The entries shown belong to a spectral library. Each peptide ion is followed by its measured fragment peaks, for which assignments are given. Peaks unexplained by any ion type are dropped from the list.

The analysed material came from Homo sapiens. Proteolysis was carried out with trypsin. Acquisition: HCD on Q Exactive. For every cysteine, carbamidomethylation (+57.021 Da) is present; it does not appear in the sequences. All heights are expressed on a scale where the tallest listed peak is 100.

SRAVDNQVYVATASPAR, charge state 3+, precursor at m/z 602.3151
(673.361,100) <y7>
(771.373,96) <b7>
(870.441,84) <b8>
(935.493,75) <y9>
(136.076,75) <imm. Y>
(772.437,48) <y8>
(1033.504,43) <b9>
(501.277,32) <y5>
(430.240,29) <y4>
(386.190,29) <b7²⁺>
(529.272,23) <b5>
(842.447,20) <a8>
(235.144,20) <internal VY-CO>
(643.314,15) <b6>
(377.677,14) <b7-NH3²⁺>
(743.378,14) <a7>
(322.161,14) <b6²⁺>
(917.483,14) <y9-H2O>
(655.352,13) <y7-H2O>
(326.182,13) <y3-NH3>
(435.724,13) <b8²⁺>
(343.208,12) <y3>
(175.119,12) <y1>
(263.139,12) <internal VY>
(1005.510,11) <a9>
(754.415,10) <y8-H2O>
(413.213,9) <y4-NH3>
(414.244,9) <b4>
(313.648,6) <b6-NH3²⁺>
(853.416,6) <b8-NH3>
(1132.575,6) <b10>
(101.071,6) <imm. Q>
(328.179,6) <y7-H2O²⁺>
(517.257,5) <b9²⁺>
(508.744,5) <b9-NH3²⁺>
Reliability: 0.99

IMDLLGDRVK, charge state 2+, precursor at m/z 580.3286
(915.524,100) <y8>
(574.329,67) <y5>
(360.158,66) <b3>
(217.137,65) <a2>
(687.413,58) <y6>
(800.497,36) <y7>
(1046.564,33) <y9>
(523.786,17) <y9²⁺>
(245.132,15) <b2>
(402.282,15) <y3>
(445.247,9) <a4>
(473.242,9) <b4>
(247.075,9) <internal MD>
(898.502,7) <y8-NH3>
(458.266,7) <y8²⁺>
(897.514,7) <y8-H2O>
(129.102,6) <y1-H2O>
(342.202,5) <internal DLL>
(201.123,5) <internal DL-CO>
(556.320,5) <y5-H2O>
(104.053,5) <imm. M>
(517.308,5) <y4>
(229.118,4) <internal DL>
(147.113,4) <y1>
(557.303,4) <y5-NH3>
(914.476,4) <b8>
(400.753,4) <y7²⁺>
(669.404,4) <y6-H2O>
(130.086,4) <y1-NH3>
(344.211,3) <y6²⁺>
(428.222,3) <internal GDRV>
Reliability: 0.99

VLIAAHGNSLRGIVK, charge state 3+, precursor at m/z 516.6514
(668.395,100) <y13²⁺>
(611.853,87) <y12²⁺>
(185.165,87) <a2>
(540.816,66) <y10²⁺>
(943.566,62) <y9>
(213.160,52) <b2>
(576.335,41) <y11²⁺>
(724.936,28) <y14²⁺>
(110.071,25) <imm. H>
(147.113,19) <y1>
(595.342,17) <b12²⁺>
(129.102,14) <y1-H2O>
(445.933,13) <y13³⁺>
(531.812,13) <y10-H2O²⁺>
(199.180,12) <internal LI-CO>
(1080.626,12) <y10>
(130.086,12) <y1-NH3>
(886.545,12) <y8>
(246.181,12) <y2>
(185.128,10) <internal IA>
(209.103,8) <internal AH>
(280.140,8) <internal AAH>
(659.886,8) <y13-NH3²⁺>
(472.288,7) <y9²⁺>
(772.501,7) <y7>
(393.224,7) <internal IAAH>
(408.238,7) <y12³⁺>
(227.175,7) <internal LI>
(603.343,7) <y12-NH3²⁺>
(651.885,7) <b13²⁺>
(1151.662,6) <y11>
(926.542,6) <y9-NH3>
Reliability: 0.99

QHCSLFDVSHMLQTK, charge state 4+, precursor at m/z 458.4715
(120.081,100) <imm. F>
(529.768,25) <y9²⁺>
(620.342,22) <y5>
(844.433,22) <y7>
(187.108,21) <internal VS>
(249.098,21) <b2-NH3>
(422.720,20) <y7²⁺>
(110.071,20) <imm. H>
(513.187,18) <b4>
(379.204,17) <y6²⁺>
(603.302,16) <y10²⁺>
(263.102,16) <internal FD>
(496.157,15) <b4-NH3>
(472.254,15) <y8²⁺>
(495.176,14) <b4-H2O>
(248.160,13) <y2>
(489.302,13) <y4>
(129.102,11) <y1-H2O>
(757.399,10) <y6>
(147.113,10) <y1>
(266.125,10) <b2>
(248.114,10) <b2-H2O>
(235.107,10) <internal FD-CO>
(409.128,9) <b3-NH3>
(225.099,9) <internal SH>
(626.270,8) <b5>
(130.086,8) <y1-NH3>
(608.258,7) <b5-H2O>
(426.155,6) <b3>
Reliability: 0.99